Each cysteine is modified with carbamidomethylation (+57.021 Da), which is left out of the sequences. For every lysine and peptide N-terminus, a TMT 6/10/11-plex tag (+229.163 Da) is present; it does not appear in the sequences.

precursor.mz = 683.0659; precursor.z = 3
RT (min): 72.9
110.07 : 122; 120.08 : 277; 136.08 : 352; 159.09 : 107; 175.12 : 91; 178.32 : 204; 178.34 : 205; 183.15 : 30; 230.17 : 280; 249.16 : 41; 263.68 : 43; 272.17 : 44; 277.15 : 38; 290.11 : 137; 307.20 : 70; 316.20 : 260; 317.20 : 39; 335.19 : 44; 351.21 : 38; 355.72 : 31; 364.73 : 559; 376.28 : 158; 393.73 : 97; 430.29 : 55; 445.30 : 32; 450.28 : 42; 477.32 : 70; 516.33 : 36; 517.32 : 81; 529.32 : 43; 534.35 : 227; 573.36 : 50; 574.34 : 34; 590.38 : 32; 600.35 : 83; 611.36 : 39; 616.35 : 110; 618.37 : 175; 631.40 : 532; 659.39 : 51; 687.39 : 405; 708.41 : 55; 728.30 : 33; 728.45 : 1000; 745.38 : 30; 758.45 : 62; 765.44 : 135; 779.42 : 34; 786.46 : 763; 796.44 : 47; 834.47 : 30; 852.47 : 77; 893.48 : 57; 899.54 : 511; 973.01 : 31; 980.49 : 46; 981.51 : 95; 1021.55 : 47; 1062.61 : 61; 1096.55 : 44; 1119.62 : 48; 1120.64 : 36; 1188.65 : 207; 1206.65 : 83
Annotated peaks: y1 +K 376.28; y2 +T 477.32; y3 +G 534.35; y4 +P 631.40; y4++ 316.20; y5 +P 728.45; y5++ 364.73; b3 +GLE 529.32; b4 +S 616.35; b5 +A 687.39; b6 +V 786.46; b7 +I 899.54; b8 +Y 1062.61; b9 +G 1119.62; b10 +S 1206.65; y3-H2O 516.33; y3-NH3 517.32; y4-H2O++ 307.20; y5-H2O++ 355.72; b10-H2O 1188.65; internal-IY-CO 249.16; internal-IY 277.15; Y immonium 136.08; whole tag 230.17
ID: GLESAVIYGSLPPGTK 99%
Modifications: only the fixed ones
Theoretical neutral mass: 2046.1767 Da
Mass error: -0.4 ppm
Explained intensity: 67%
Bond coverage: 13 of 15
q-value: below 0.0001
Observed mass: 2046.176 Da

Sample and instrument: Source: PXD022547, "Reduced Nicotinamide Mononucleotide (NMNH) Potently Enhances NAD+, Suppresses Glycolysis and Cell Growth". The sample originates from Homo sapiens. Conditions of this sample: material: cultured cells. The proteins were cleaved with trypsin. The measurements used Orbitrap Fusion Lumos as the mass spectrometer and HCD for fragmentation.